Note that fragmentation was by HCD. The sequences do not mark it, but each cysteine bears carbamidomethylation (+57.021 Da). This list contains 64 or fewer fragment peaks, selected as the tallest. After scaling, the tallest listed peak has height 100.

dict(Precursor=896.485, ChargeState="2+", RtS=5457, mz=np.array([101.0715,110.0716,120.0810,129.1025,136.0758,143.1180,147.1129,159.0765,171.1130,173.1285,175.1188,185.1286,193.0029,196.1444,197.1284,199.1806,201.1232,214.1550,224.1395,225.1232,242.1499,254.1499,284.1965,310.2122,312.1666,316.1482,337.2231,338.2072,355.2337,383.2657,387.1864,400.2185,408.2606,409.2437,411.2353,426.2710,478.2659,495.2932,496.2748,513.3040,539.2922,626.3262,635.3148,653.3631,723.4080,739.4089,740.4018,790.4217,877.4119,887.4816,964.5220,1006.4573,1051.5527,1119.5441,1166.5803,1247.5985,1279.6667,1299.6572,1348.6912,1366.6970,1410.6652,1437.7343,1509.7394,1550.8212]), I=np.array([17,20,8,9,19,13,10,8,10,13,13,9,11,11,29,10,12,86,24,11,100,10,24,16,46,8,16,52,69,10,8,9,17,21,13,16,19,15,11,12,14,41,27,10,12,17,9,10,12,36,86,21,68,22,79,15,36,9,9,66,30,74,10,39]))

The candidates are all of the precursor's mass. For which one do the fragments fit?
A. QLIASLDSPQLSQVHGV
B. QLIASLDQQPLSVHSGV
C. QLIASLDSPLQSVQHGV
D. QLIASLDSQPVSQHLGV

A = QLIASLDSPQLSQVHGV.

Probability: 0.99
Annotated peaks:
m/z 312.1666: y(3)+
m/z 411.2353: y(4)+
m/z 539.2922: y(5)+
m/z 626.3262: y(6)+
m/z 739.4089: y(7)+
m/z 964.5220: y(9)+
m/z 1051.5527: y(10)+
m/z 1166.5803: y(11)+
m/z 1279.6667: y(12)+
m/z 1366.6970: y(13)+
m/z 1437.7343: y(14)+
m/z 1550.8212: y(15)+
m/z 242.1499: b(2)+
m/z 355.2337: b(3)+
m/z 426.2710: b(4)+
m/z 513.3040: b(5)+
m/z 1348.6912: y(13)-H2O+
m/z 224.1395: b(2)-H2O+
m/z 225.1232: b(2)-NH3+
m/z 337.2231: b(3)-H2O+
m/z 338.2072: b(3)-NH3+
m/z 408.2606: b(4)-H2O+
m/z 409.2437: b(4)-NH3+
m/z 495.2932: b(5)-H2O+
m/z 496.2748: b(5)-NH3+
m/z 723.4080: b(7)-H2O+
m/z 101.0715: a(1)+
m/z 214.1550: a(2)+
m/z 887.4816: prec-H2O++
m/z 159.0765: int AS
m/z 173.1285: int SL-CO
m/z 185.1286: int IA
m/z 201.1232: int SL
m/z 316.1482: int SLD
m/z 387.1864: int ASLD
m/z 653.3631: int PQLSQV
m/z 110.0716: imm. H